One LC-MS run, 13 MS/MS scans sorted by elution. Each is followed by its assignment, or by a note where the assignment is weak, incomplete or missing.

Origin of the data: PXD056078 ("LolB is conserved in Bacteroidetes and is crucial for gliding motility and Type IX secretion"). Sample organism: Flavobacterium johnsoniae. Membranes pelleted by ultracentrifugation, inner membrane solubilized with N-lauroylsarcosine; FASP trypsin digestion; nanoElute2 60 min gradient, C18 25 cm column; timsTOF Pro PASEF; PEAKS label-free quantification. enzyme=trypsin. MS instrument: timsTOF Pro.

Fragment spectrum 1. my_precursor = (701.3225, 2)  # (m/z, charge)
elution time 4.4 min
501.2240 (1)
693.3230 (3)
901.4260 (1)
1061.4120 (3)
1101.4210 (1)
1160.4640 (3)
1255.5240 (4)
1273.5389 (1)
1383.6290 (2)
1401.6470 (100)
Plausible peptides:
1. KLVGGDSDEHGC(+57.02)K (confidence 0.90)
Fragment ions: {"1401.6470": "p", "1255.5240": "b12", "1061.4120": "y10", "1160.4640": "y11", "1273.5389": "y12", "901.4260": "b9", "501.2240": "y4"}

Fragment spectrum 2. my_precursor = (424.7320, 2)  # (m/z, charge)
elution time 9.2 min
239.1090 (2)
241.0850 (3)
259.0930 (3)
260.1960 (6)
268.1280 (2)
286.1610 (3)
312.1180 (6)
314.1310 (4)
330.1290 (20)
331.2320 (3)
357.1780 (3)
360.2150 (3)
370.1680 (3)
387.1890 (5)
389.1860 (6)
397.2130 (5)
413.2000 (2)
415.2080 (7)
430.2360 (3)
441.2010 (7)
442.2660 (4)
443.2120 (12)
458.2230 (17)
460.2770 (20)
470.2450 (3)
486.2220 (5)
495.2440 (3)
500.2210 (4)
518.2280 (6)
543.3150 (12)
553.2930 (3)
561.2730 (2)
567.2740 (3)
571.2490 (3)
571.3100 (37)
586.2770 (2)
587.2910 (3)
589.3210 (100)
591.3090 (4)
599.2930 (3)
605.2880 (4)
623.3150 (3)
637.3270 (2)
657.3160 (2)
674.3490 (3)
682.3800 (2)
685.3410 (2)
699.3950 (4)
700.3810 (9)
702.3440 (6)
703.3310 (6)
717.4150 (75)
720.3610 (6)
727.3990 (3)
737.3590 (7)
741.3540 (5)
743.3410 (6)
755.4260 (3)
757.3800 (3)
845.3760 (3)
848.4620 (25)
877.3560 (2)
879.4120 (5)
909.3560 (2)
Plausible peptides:
1. MKEEAIK (confidence 0.99)
Fragment ions: {"589.3210": "y5", "717.4150": "y6", "571.3100": "y5-18", "330.1290": "internal EEA", "460.2770": "y4", "458.2230": "internal KEEA", "443.2120": "internal EEAI", "700.3810": "y6-17", "389.1860": "b3", "518.2280": "b4", "260.1960": "y2", "312.1180": "internal EEA-18", "702.3440": "b6", "387.1890": "internal KEE", "442.2660": "y4-18", "699.3950": "y6-18", "500.2210": "b4-18", "259.0930": "internal EE", "331.2320": "y3", "571.2490": "b5-18", "286.1610": "y5-18(2+)"}

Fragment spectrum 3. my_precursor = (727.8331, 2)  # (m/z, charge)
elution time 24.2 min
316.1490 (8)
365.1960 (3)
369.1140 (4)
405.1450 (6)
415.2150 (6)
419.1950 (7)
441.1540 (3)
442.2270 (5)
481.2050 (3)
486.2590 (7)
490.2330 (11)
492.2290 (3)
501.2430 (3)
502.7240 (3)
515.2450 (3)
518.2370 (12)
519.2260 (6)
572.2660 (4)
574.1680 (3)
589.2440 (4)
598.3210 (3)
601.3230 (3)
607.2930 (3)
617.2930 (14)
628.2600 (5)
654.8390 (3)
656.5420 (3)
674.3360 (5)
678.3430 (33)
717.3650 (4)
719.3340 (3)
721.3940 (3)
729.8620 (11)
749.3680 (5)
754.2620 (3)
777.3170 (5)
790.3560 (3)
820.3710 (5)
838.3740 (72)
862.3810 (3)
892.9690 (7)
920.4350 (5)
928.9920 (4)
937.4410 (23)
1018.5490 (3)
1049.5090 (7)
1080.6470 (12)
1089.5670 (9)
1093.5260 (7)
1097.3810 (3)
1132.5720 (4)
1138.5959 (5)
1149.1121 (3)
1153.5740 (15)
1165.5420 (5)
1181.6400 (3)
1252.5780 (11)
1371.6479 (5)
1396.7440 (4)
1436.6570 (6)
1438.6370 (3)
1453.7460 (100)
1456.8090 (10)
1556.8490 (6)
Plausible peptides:
1. AMSDLVC(+57.02)TSSNAAK (confidence 0.90)
Fragment ions: {"838.3740": "y8", "678.3430": "y7", "937.4410": "y9", "617.2930": "b6", "518.2370": "b5", "1252.5780": "y12", "490.2330": "a5", "316.1490": "internal SDL", "405.1450": "b4", "820.3710": "y8-18", "1165.5420": "y11", "777.3170": "b7", "719.3340": "p-17(2+)"}
Likely also present: GHAVANGVFVAAANR, charge 2, m/z 727.39; its peaks: b4 365.1960, b7 607.2930, y10 1018.5490, y14 1396.7440

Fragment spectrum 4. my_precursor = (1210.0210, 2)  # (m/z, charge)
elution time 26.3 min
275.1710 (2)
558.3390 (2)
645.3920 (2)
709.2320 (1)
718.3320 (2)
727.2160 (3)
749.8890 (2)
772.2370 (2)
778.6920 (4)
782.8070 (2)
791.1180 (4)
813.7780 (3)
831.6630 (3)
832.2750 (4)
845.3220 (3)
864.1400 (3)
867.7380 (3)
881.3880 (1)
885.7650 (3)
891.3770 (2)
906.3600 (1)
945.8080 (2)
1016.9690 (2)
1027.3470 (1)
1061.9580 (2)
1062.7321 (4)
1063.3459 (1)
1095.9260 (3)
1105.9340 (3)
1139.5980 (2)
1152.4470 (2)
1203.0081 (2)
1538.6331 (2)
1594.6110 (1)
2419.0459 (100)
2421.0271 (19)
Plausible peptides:
1. GSVQTSC(+57.02)GGASSASGPFYC(+57.02)PADQK (confidence 0.60)
Fragment ions: {"718.3320": "y6", "275.1710": "y2", "1538.6331": "b17", "881.3880": "y7"}

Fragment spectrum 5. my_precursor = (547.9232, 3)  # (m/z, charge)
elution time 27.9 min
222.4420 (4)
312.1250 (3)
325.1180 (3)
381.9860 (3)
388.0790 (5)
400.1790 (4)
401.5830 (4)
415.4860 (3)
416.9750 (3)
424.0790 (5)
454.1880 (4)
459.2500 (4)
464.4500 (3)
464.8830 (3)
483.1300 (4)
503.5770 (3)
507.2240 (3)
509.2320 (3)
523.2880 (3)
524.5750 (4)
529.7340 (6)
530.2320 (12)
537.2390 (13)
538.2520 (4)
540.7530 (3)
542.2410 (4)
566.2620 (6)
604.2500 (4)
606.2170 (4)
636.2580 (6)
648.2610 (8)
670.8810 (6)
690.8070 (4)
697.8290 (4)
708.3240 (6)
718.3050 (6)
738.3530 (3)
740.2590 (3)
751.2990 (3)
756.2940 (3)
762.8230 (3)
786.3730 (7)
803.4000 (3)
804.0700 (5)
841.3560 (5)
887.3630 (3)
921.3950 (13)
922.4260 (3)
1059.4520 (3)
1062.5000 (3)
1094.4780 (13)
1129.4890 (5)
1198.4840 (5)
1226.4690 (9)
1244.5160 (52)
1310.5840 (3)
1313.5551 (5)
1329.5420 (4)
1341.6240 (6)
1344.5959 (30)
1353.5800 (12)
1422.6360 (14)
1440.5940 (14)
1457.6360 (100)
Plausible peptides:
1. ALNVDAHGLDEMDNK (confidence 0.99)
Fragment ions: {"1457.6360": "y13", "1244.5160": "y11", "1440.5940": "y13-17", "921.3950": "y8", "529.7340": "y9(2+)", "636.2580": "y5", "1129.4890": "y10", "400.1790": "internal NVDA", "542.2410": "p-17(3+)", "507.2240": "y4", "751.2990": "y6"}

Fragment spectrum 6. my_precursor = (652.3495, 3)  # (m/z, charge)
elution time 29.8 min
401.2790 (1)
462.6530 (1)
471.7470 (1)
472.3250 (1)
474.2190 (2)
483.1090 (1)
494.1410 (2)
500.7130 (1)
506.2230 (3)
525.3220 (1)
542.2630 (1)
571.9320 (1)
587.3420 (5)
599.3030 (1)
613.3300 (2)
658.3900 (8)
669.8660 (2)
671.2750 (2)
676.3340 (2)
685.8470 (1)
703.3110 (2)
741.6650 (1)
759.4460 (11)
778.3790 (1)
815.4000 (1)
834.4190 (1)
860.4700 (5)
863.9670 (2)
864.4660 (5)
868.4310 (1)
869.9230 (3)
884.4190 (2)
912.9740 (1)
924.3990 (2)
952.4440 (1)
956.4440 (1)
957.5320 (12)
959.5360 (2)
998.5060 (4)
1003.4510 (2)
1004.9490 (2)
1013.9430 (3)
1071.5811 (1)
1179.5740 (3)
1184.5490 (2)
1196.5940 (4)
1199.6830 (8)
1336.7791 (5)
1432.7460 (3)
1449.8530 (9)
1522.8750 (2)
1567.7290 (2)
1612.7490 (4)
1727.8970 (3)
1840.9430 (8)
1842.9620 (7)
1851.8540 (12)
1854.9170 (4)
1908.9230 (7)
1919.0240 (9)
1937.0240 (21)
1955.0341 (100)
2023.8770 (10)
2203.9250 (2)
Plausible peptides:
1. LDNYLHKNPTTADALLR (confidence 0.99)
Fragment ions: {"1955.0341": "p", "957.5320": "y9", "759.4460": "y7", "658.3900": "y6", "1199.6830": "y11", "860.4700": "y8", "587.3420": "y5", "1196.5940": "b10", "998.5060": "b8", "506.2230": "b4", "1179.5740": "b10-17", "863.9670": "y15(2+)", "676.3340": "b12-17(2+)", "834.4190": "b15(2+)", "912.9740": "y16-17(2+)", "1071.5811": "y10", "472.3250": "y4"}

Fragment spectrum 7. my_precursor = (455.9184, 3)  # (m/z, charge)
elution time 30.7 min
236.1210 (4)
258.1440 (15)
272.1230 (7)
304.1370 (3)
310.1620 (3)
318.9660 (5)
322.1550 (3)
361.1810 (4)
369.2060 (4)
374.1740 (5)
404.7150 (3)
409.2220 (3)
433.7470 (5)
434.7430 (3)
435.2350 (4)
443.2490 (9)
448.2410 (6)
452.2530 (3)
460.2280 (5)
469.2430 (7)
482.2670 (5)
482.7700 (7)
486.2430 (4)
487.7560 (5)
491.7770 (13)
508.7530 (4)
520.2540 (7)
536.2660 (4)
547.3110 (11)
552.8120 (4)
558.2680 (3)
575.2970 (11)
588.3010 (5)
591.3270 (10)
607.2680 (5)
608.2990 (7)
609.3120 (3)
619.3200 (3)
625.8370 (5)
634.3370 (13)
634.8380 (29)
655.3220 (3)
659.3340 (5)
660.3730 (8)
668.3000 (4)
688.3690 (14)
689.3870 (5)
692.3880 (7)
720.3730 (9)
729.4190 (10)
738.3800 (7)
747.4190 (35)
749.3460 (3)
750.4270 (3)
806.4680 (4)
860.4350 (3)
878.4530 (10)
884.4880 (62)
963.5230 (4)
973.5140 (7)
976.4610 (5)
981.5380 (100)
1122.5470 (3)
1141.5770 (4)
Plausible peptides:
1. VGDIPHSLASIEK (confidence 0.90)
Fragment ions: {"981.5380": "y9", "884.4880": "y8", "747.4190": "y7", "258.1440": "y2-18", "547.3110": "y5", "591.3270": "a6", "729.4190": "y7-18", "272.1230": "b3", "433.7470": "y8-18(2+)", "482.2670": "b5", "963.5230": "y9-18", "435.2350": "internal IPHS", "310.1620": "b6(2+)", "409.2220": "internal HSLA", "619.3200": "b6"}

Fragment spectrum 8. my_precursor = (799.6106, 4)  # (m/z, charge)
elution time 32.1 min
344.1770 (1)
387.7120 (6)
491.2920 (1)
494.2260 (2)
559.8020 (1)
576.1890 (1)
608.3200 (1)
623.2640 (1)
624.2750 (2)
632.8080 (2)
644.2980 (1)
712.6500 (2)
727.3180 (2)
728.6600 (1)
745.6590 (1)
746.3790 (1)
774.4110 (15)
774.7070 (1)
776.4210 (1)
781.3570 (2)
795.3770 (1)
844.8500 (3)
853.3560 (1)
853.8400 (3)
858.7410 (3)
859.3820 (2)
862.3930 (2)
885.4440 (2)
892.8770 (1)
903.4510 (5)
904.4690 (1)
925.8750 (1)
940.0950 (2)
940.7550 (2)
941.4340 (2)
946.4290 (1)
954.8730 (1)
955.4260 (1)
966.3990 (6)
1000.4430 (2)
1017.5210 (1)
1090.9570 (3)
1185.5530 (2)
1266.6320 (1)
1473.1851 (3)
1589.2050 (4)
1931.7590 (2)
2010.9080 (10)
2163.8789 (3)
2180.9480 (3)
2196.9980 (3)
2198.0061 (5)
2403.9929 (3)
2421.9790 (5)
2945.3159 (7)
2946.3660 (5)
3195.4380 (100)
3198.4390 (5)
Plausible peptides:
1. SYKDEPAAHWTC(+57.02)DGSPEFTLEPADKTSR (confidence 0.90)
Fragment ions: {"3195.4380": "p", "774.4110": "y7", "2010.9080": "y18", "2945.3159": "y26", "966.3990": "b17(2+)", "387.7120": "y7(2+)", "2198.0061": "y19 13C", "903.4510": "y8", "844.8500": "b15-17(2+)", "1473.1851": "y26(2+)", "2196.9980": "y19", "2403.9929": "b21-18", "862.3930": "b8", "1185.5530": "b10", "1931.7590": "b17", "727.3180": "b19(3+)", "885.4440": "y8-18", "494.2260": "b4", "623.2640": "b5", "853.3560": "b15(2+)", "955.4260": "y17(2+)", "892.8770": "b16-18(2+)", "946.4290": "y17-18(2+)", "491.2920": "y4"}

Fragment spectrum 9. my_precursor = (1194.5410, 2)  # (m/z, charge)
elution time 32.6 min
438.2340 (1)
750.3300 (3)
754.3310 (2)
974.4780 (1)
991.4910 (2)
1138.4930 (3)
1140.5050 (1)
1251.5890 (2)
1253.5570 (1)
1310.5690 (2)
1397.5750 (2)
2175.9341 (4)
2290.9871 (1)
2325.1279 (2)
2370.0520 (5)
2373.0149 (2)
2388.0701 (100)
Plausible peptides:
1. VIENFM(+15.99)IQSGDPEGTGSGDAGYK (confidence 0.90)
Fragment ions: {"2388.0701": "p", "2175.9341": "y21", "1138.4930": "y12", "1397.5750": "y15", "991.4910": "b8", "754.3310": "y8", "1310.5690": "y14", "438.2340": "y4", "974.4780": "b8-17"}

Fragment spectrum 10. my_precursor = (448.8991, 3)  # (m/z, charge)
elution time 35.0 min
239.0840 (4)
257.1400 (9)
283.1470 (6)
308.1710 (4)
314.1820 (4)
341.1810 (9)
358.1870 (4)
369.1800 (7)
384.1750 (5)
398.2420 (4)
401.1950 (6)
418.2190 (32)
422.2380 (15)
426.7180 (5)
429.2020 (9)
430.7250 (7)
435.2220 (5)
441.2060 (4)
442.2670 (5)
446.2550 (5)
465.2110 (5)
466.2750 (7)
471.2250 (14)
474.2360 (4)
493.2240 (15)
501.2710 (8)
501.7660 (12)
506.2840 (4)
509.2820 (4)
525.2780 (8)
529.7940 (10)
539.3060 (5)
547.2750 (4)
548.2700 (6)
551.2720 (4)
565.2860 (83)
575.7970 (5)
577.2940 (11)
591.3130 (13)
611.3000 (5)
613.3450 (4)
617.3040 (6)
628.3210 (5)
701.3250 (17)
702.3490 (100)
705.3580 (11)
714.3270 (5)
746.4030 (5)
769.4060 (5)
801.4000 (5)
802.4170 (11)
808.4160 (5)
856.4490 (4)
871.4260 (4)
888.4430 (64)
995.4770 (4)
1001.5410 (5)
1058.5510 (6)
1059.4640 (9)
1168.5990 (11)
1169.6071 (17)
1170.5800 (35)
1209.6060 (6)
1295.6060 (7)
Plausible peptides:
1. ASQGLSVHFWGR (confidence 0.99)
Fragment ions: {"702.3490": "y5", "565.2860": "y4", "888.4430": "y7", "1170.5800": "b11", "418.2190": "y3", "1169.6071": "y10-17", "1168.5990": "y10-18", "501.2710": "y8(2+)", "401.1950": "y3-17", "1058.5510": "y9", "283.1470": "y4(2+)", "548.2700": "y4-17", "1001.5410": "y8", "801.4000": "y6", "628.3210": "y11-18(2+)", "547.2750": "y4-18", "871.4260": "y7-17"}

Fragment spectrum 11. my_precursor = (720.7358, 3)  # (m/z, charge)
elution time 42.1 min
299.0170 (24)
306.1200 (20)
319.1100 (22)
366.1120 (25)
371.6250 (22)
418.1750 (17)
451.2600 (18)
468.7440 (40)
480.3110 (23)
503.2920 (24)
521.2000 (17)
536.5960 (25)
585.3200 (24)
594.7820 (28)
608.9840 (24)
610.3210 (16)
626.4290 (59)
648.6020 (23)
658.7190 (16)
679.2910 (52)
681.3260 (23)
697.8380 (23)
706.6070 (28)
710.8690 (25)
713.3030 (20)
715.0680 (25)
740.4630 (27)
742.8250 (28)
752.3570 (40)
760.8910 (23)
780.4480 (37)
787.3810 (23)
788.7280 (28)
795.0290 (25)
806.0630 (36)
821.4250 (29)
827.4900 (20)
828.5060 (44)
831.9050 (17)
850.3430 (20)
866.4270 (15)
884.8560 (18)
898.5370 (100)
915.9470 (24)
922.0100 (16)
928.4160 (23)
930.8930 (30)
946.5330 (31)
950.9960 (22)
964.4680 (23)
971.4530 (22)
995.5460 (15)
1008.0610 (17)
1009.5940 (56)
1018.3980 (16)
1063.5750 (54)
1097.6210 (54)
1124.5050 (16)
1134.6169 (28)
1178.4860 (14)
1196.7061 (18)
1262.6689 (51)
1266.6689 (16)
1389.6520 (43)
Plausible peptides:
1. GIISEHDLVVAQASNPGVLIK (confidence 0.99)
Fragment ions: {"898.5370": "y9", "626.4290": "y6", "1063.5750": "b10", "1097.6210": "y11", "1262.6689": "b12", "752.3570": "b7", "1134.6169": "b11", "740.4630": "y7", "715.0680": "p-17(3+)", "710.8690": "b14(2+)", "950.9960": "b19(2+)", "827.4900": "y8", "1196.7061": "y12", "995.5460": "y19(2+)"}

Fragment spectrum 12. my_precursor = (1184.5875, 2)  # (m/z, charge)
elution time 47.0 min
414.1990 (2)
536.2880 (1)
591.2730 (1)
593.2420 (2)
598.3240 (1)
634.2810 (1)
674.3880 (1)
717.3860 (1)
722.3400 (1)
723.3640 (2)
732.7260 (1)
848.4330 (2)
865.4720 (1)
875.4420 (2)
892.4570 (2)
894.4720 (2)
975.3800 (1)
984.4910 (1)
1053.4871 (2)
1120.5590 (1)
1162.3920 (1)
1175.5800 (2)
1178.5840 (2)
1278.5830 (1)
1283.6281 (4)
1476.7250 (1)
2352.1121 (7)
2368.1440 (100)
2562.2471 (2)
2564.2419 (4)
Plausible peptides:
1. FFAENLGILDNNTADDAVTTVK (confidence 0.60)
Fragment ions: {"2368.1440": "p", "1175.5800": "p-18(2+)", "848.4330": "y8", "875.4420": "b8-17", "892.4570": "b8", "1120.5590": "b10", "1476.7250": "y14", "722.3400": "b6"}

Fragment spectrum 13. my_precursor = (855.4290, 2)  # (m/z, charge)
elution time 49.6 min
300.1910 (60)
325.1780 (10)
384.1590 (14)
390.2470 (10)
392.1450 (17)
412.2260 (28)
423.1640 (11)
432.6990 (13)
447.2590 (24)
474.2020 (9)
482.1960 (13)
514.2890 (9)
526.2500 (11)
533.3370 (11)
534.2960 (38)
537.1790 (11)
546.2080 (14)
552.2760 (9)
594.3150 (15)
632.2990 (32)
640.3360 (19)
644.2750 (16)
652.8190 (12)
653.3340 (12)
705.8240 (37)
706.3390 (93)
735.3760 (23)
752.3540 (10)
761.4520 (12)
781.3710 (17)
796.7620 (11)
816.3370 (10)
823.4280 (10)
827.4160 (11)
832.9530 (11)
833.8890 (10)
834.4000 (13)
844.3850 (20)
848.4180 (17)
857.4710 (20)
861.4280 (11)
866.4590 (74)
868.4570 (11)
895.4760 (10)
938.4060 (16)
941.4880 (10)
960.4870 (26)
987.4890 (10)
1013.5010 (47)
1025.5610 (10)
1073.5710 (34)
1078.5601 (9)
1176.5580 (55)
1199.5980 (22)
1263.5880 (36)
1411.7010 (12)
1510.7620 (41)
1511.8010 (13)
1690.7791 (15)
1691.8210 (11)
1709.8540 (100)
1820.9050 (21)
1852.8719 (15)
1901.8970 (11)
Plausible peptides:
1. SLVFSYM(+15.99)GFETSVVK (confidence 0.90)
Fragment ions: {"866.4590": "y8", "300.1910": "b3", "1176.5580": "y10", "1013.5010": "y9", "534.2960": "b5", "1263.5880": "y11", "632.2990": "y11(2+)", "447.2590": "b4", "1199.5980": "y11-64", "844.3850": "b7", "823.4280": "p-64(2+)"}